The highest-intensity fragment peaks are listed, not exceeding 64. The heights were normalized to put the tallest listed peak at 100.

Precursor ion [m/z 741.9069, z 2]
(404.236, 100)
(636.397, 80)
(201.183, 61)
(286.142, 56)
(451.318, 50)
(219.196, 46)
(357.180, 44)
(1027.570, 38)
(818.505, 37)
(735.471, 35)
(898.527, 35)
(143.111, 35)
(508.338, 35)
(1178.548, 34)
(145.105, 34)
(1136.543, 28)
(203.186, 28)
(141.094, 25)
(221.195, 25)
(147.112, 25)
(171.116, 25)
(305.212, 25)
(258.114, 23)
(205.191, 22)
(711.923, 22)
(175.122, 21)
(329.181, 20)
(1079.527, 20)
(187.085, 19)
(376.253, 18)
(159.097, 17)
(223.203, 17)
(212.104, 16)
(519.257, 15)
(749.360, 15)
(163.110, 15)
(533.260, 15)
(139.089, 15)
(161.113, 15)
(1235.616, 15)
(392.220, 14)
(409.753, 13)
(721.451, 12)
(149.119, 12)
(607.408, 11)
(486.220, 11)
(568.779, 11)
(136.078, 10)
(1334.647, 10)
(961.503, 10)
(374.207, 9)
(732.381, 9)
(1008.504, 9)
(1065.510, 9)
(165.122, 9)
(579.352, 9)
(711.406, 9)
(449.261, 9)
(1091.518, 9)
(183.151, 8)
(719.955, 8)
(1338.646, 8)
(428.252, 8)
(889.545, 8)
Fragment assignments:
451.32	y_1 +K[iTRAQ8plex]
636.40	y_3 +GQ
735.47	y_4 +V
898.53	y_5 +Y
1027.57	y_6 +E
171.12	b_2 +VA
286.14	b_3 +D
357.18	b_4 +A
329.18	a_4
136.08	imm Y
305.21	cleaved tag
Candidate: VADAVEYVGQK[iTRAQ8plex] [99%]
Intensity explained: 29%
Bond coverage: 8 of 10
Precursor neutral mass: 1481.799 Da
Residues whose order the peaks leave open: V1-A2, G9-Q10

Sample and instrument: The study covers Lupinus albus and Lupinus mutabilis. Conditions of this sample: material: embryonic axes; time: 96 h in vitro culture; medium: Heller medium. Digestion was done with trypsin. Which instrument? Q Exactive.